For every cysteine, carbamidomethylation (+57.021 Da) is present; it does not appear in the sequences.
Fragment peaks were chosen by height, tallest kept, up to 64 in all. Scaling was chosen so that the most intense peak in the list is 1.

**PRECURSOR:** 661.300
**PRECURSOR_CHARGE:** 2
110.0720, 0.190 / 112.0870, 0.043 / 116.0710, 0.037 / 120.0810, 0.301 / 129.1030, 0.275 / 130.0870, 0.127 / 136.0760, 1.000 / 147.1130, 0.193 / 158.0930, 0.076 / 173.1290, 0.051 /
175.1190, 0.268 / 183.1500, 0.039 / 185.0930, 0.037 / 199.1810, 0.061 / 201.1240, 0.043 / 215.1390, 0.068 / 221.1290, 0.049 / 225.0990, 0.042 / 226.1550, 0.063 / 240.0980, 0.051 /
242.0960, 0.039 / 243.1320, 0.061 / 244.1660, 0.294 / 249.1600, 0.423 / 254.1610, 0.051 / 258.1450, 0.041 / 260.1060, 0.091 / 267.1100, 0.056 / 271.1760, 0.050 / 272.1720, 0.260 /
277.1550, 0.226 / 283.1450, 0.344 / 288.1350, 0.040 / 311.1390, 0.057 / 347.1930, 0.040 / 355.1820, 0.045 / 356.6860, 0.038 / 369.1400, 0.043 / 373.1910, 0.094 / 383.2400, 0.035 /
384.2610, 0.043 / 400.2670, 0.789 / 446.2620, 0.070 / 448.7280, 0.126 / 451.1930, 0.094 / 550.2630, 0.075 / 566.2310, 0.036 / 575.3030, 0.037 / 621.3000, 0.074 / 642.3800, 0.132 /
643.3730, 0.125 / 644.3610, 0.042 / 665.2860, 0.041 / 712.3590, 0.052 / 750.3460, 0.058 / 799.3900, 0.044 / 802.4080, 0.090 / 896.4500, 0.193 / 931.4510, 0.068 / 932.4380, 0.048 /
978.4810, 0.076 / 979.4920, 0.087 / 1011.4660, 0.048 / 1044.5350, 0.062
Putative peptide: YFDPSHEVAEK
Chance of being right: 90%
Other candidates: none in contention
Monoisotopic mass: 1320.5986 Da; Explained intensity: 44%; Bond coverage: 8 of 10; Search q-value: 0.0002
Identified fragments: 147.1130: y1, 347.1930: y3, 446.2620: y4, 575.3030: y5, 712.3590: y6, 356.6860: y6++, 799.3900: y7, 896.4500: y8, 448.7280: y8++, 1011.4660: y9, 311.1390: b2, 129.1030: y1-H2O, 130.0870: y1-NH3, 258.1450: y2-H2O, 283.1450: a2, 451.1930: internal PSHE, 550.2630: internal PSHEV, 621.3000: internal PSHEVA, 110.0720: imm. H, 120.0810: imm. F, 136.0760: imm. Y

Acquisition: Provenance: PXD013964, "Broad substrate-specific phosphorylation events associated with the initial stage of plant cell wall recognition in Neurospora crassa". The sample derives from Neurospora crassa. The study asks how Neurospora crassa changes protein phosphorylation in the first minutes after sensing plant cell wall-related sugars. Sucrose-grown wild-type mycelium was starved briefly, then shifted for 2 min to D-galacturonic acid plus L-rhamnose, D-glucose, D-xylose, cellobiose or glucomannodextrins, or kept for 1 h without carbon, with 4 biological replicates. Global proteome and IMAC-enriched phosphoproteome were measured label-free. The sample: strain: FGSC 2489; genotype: wild type; medium: Vogel's salts, pre-grown on 2% sucrose; treatment: D-galacturonic acid + L-rhamnose; dose: 1 mM each; time: 2 minute. Digest: trypsin. Run on Q Exactive.